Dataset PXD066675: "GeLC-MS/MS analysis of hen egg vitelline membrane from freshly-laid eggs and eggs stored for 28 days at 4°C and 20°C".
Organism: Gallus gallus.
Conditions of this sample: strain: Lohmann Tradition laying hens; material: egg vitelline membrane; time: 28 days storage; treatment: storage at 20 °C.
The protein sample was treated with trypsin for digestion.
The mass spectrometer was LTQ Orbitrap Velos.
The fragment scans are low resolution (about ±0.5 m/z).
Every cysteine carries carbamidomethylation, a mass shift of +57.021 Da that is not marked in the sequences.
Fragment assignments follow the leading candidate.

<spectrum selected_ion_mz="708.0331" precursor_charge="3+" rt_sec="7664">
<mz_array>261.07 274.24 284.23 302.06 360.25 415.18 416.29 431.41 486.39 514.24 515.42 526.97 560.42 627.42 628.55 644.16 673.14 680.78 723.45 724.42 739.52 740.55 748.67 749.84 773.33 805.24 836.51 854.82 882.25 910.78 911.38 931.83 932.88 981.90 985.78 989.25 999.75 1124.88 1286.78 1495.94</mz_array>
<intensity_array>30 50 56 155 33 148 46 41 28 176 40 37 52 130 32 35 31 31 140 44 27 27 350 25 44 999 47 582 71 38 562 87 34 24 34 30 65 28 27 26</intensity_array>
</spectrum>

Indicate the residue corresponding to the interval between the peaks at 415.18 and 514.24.
Taking the difference yields 99.06, in agreement with valine (V), residue mass 99.07.

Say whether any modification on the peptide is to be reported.
No reportable modification.

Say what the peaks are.
261.07	y(2) +NK
360.25	y(3) +V
431.41	y(4) +A
560.42	y(5) +E
723.45	y(6) +Y
836.51	y(7) +I
999.75	y(8) +Y
1495.94	y(14)
748.67	y(14) 2+
805.24	y(15) 2+ +I
854.82	y(16) 2+ +V
911.38	y(17) 2+ +L
302.06	b(2) +DW
415.18	b(3) +L
514.24	b(4) +V
627.42	b(5) +I
1286.78	b(12)
644.16	b(12) 2+
882.25	b(16) 2+
931.83	b(17) 2+ +V
739.52	y(14)-H2O 2+
284.23	b(2)-H2O
274.24	a(2)
486.39	a(4)
416.29	b(3) isotope
515.42	b(4) isotope
628.55	b(5) isotope

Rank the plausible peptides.
DWLVIPDAAAAYIYEAVNK
Probability: 99%

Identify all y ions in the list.
y2, y3, y4, y5, y6, y7, y8, y14, y15, y16 and y17.

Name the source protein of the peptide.
Apovitellenin-1 (P02659), residues 34 to 52 (shared; other genes: 1).

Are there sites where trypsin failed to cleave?
No site was missed.